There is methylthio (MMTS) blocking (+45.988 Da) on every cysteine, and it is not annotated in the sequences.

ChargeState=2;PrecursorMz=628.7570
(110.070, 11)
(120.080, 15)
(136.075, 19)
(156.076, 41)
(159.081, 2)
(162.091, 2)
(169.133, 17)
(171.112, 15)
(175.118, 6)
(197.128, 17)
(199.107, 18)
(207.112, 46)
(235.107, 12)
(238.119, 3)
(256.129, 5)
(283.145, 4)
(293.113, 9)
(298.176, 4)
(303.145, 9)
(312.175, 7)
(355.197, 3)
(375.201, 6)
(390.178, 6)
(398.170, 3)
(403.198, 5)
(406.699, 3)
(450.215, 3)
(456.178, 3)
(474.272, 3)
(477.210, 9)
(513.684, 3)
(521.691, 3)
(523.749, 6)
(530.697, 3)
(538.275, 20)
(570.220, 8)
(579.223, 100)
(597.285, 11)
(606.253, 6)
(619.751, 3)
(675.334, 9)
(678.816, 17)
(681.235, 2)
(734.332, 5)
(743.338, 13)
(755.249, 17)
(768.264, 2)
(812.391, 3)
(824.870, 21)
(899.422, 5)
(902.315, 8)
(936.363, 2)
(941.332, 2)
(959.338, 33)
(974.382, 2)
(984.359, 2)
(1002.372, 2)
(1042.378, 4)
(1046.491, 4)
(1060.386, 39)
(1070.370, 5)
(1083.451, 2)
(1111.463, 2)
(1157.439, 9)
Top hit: VPTGFCESSFH [99%]
PTMs: only the fixed ones
Monoisotopic mass: 1255.5002 Da
Mass error: -0.6 ppm
Matched intensity: 70%
Cleavages seen: 10 of 10
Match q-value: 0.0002
Species: Heligmosomoides polygyrus
Observed mass: 1255.499 Da
Specificity: one end was not made by the enzyme
Explained peaks: 110.07 (immonium H) | 120.08 (immonium F) | 156.08 (y1) | 169.13 (a2) | 171.11 (internal PT-CO) | 197.13 (b2) | 199.11 (internal PT) | 207.11 (internal SF-CO) | 235.11 (internal SF) | 238.12 (internal PTG-H2O) | 256.13 (internal PTG) | 298.18 (b3) | 303.15 (y2) | 355.20 (b4) | 390.18 (y3) | 403.20 (internal PTGF) | 477.21 (y4) | 521.69 (y9-H2O^2+) | 530.70 (y9^2+) | 570.22 (y10-H2O^2+) | 579.22 (y10^2+) | 606.25 (y5) | 619.75 (precursor-H2O^2+) | 681.24 (internal PTGFCE) | 755.25 (y6) | 902.32 (y7) | 936.36 (b9-H2O) | 941.33 (y8-H2O) | 959.34 (y8) | 1042.38 (y9-H2O) | 1060.39 (y9) | 1157.44 (y10)

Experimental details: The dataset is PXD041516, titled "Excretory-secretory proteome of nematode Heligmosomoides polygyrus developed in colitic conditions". The sample was sourced from Heligmosomoides polygyrus bakeri. Conditions of this sample: material: excretory-secretory products; time: L4 stage (6 days post infection). Proteins were cut into peptides with trypsin. Acquisition was done on LTQ Orbitrap Elite.